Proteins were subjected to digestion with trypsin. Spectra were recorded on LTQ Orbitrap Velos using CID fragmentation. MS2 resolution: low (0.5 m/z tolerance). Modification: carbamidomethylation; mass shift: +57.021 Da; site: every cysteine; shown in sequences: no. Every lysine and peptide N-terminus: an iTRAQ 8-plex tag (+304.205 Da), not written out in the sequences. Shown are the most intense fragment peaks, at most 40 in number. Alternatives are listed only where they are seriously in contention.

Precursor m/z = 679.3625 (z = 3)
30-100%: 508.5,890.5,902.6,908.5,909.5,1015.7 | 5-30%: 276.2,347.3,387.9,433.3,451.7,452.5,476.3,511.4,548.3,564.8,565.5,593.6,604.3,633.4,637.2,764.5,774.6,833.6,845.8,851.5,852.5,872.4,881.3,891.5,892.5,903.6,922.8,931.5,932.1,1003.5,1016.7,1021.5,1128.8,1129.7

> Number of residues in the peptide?
Length: 15 residues.

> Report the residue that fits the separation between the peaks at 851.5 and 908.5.
A difference of 57.0 is observed; it matches glycine (G), residue mass 57.0.

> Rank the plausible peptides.
QDLLQLLGSCQEATR
Estimated confidence: confident

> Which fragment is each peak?
276.2 = y2+, 347.3 = y3+, 476.3 = y4+, 604.3 = y5+, 764.5 = y6+, 851.5 = y7+, 908.5 = y8+, 1021.5 = y9+, 511.4 = y9++, 433.3 = b1+, 548.3 = b2+, 774.6 = b4+, 387.9 = b4++, 902.6 = b5+, 1015.7 = b6+, 508.5 = b6++, 1128.8 = b7+, 564.8 = b7++, 593.6 = b8++, 637.2 = b9++, 845.8 = b12++, 881.3 = b13++, 931.5 = b14++, 1003.5 = y9-H2O+, 922.8 = b14-H2O++, 633.4 = a3+, 852.5 = y7+ isotope, 903.6 = b5+ isotope, 909.5 = y8+ isotope, 1016.7 = b6+ isotope, 1129.7 = b7+ isotope

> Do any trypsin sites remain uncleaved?
Count: 0.